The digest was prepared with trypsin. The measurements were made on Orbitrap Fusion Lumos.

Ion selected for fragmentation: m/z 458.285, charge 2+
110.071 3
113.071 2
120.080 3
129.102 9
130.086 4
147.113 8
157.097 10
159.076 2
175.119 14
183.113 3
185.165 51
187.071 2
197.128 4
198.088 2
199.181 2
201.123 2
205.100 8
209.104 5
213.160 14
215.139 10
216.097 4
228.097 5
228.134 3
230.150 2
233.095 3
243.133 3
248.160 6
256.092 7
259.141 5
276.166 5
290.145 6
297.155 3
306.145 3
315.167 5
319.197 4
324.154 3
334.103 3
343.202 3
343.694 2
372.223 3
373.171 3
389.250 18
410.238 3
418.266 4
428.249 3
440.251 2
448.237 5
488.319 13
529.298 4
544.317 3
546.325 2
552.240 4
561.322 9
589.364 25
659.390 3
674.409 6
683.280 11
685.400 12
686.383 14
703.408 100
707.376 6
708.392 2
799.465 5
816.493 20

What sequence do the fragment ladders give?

The precursor m/z of 458.285 at charge 2+ translates to a neutral mass of 914.555 Da.

The y series goes from the C-terminus, and its starting value is water plus a proton (19.018):
y1 175.119: +156.101 = R
y2 276.166: +101.047 = T
y3 389.250: +113.084 = L/I
y4 488.319: +99.069 = V
y5 589.364: +101.045 = T
y6 703.408: +114.044 = N
y7 816.493: +113.085 = L/I
Spacing between the final y ion and MH+: 99.07 = V

b ions: N-terminus first, starting mass one proton (1.007):
b2 213.160: +212.153 = possibly L/I + V
b4 428.249: +215.089 = possibly N + T, or Q + S

So the match is VLNTVLTR, and its mass works out to 914.555 Da. The steps do not tell L from I, so the letters chosen there are not shown by the ladders.

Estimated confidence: very high, 99%
Peak identities: y1 at 175.12, int(TV-H2O) at 183.11, a2 at 185.17, int(LT-H2O) at 197.13, int(NT-H2O) at 198.09, int(TV) at 201.12, b2 at 213.16, int(LT) at 215.14, int(NT) at 216.10, int(LN) at 228.13, y2-NH3 at 259.14, y2 at 276.17, int(NTV-H2O) at 297.16, int(NTV) at 315.17, y6-H2O^2 at 343.20, y6-NH3^2 at 343.69, y3-NH3 at 372.22, y3 at 389.25, b4-H2O at 410.24, b4 at 428.25, y4 at 488.32, y5 at 589.36, y6-H2O at 685.40, y6-NH3 at 686.38, y6 at 703.41, y7-NH3 at 799.47, y7 at 816.49